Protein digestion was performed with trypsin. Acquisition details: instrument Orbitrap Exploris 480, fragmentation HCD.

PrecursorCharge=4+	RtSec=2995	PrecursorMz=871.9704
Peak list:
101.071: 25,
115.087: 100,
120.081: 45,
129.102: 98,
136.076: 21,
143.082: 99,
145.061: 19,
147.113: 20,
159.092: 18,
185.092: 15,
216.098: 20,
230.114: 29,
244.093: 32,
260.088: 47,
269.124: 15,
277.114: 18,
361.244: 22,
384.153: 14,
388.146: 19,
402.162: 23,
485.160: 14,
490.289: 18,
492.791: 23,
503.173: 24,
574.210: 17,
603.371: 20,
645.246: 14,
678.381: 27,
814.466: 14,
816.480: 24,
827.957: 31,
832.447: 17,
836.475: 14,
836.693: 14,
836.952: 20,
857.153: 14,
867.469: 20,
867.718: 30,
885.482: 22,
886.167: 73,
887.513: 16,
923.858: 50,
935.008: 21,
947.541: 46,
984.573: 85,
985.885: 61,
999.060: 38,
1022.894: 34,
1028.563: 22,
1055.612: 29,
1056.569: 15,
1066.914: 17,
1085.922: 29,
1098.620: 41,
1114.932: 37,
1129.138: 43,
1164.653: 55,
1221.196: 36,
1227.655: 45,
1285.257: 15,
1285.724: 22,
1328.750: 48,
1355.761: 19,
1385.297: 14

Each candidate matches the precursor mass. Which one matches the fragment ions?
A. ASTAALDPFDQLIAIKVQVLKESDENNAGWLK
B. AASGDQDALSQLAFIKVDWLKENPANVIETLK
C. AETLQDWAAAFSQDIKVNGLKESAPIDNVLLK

Answer: B (AASGDQDALSQLAFIKVDWLKENPANVIETLK). b and y ions matched to peaks: 2 for A, 36 for B and 2 for C.

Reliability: 90%
Marked peaks: {"Q immonium": 101.07, "a2": 115.09, "F immonium": 120.08, "y1-H2O": 129.10, "b2": 143.08, "internal-SG": 145.06, "y1": 147.11, "W immonium": 159.09, "internal-SQ": 216.10, "b3": 230.11, "internal-DQ": 244.09, "internal-SGD": 260.09, "b4-H2O": 269.12, "y3": 361.24, "b5-H2O": 384.15, "internal-SGDQ": 388.15, "b5": 402.16, "y4": 490.29, "y9^2+": 492.79, "y5": 603.37, "b7": 645.25, "y12^2+": 678.38, "y21^3+": 814.47, "y7": 816.48, "y14^2+": 827.96, "y22^3+": 857.15, "precursor-H2O^4+": 867.47, "precursor-NH3^4+": 867.72, "y15^2+": 885.48, "y23^3+": 886.17, "y8": 887.51, "y24^3+": 923.86, "y16^2+": 935.01, "y25^3+": 947.54, "y9": 984.57, "y26^3+": 985.89, "y17^2+": 999.06, "y27^3+": 1028.56, "y18^2+": 1055.61, "y28^3+": 1066.91, "y29^3+": 1085.92, "y10": 1098.62, "y30^3+": 1114.93, "y19^2+": 1129.14, "y20^2+": 1164.65, "y21^2+": 1221.20, "y11": 1227.66, "y23^2+": 1328.75, "y12": 1355.76, "y24^2+": 1385.30}